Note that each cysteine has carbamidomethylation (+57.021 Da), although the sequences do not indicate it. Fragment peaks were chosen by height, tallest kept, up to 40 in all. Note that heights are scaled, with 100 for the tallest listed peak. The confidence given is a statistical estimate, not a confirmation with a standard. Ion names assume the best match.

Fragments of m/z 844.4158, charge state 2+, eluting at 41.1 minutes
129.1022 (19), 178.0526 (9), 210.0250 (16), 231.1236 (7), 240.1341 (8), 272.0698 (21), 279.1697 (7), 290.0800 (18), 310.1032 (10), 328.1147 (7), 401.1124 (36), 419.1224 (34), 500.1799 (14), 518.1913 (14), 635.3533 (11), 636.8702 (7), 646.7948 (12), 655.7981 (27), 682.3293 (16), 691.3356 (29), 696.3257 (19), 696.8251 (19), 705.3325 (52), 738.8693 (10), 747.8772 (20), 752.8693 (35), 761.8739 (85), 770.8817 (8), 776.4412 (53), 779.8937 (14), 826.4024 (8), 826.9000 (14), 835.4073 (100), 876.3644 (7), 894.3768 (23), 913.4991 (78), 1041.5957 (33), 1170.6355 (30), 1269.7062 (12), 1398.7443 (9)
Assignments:
y2	279.17
y7	776.44
y8	913.50
y9	1041.60
y10	1170.64
y11	1269.71
y11^2	635.35
y12	1398.74
y13^2	779.89
b2	290.08
b3	419.12
b4	518.19
b11^2	655.80
b12^2	705.33
b13^2	761.87
y13-18^2	770.88
b2-18	272.07
b3-18	401.11
b4-18	500.18
b7-18	894.38
b11-18^2	646.79
b12-18^2	696.33
b12-17^2	696.83
b13-18^2	752.87
prec-18^2	835.41
Suggested sequence: ECEVEKHGRGQVLF - 99%
Modifications: only the fixed ones
Elemental formula: C72H114N22O23S
Theoretical neutral mass: 1686.8148 Da
Mass error: +1.3 ppm
Matched intensity: 80%
Backbone bonds with an ion: 10 of 13
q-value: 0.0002
Neutral mass: 1686.817 Da
Order taken from the database: G8-Q11

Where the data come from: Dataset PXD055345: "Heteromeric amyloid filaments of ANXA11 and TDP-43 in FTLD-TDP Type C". Taxonomy: Homo sapiens. Recorded for this sample: material: prefrontal cortex, sarkosyl-insoluble filament extract; clinical group: FTLD-TDP type C; extract: sarkosyl-insoluble, chymotrypsin digest; fraction: 2. Digestion protease: chymotrypsin. For these measurements the instrument was Q Exactive Plus and fragmentation was done by HCD.